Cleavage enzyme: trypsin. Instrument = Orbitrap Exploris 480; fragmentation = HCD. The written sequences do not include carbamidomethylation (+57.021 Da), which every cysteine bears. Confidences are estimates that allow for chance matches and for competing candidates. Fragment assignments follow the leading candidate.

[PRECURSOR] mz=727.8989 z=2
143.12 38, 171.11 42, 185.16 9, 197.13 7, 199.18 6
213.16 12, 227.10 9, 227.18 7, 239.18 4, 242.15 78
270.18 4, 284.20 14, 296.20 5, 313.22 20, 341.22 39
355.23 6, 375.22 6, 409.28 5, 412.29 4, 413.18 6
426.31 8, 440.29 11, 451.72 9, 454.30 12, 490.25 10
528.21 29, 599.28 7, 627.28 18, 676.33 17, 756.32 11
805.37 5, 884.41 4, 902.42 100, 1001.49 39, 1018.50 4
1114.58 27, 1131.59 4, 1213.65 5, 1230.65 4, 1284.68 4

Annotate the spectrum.
y3 +VEK at 375.22, y4 +D at 490.25, y5 +W at 676.33, y6 +E at 805.37, y7 +P at 902.42, y7²⁺ at 451.72, y8 +V at 1001.49, y9 +I at 1114.58, y10 +V at 1213.65, y11 +A at 1284.68, b2 +GI at 171.11, b3 +A at 242.15, b4 +V at 341.22, b5 +I at 454.30, y7-H2O at 884.41, a2 at 143.12, a4 at 313.22, a5 at 426.31, internal VI-CO at 185.16, internal VP at 197.13, internal VI at 213.16, internal PE at 227.10, internal IAV at 284.20, internal VIVP at 409.28, internal PEW at 413.18, internal PEWD at 528.21, internal PEWDV at 627.28, internal PEWDVE at 756.32

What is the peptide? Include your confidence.
1. GIAVIVPEWDVEK	99%

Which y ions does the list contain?
y3, y4, y5, y6, y7, y8, y9, y10 and y11.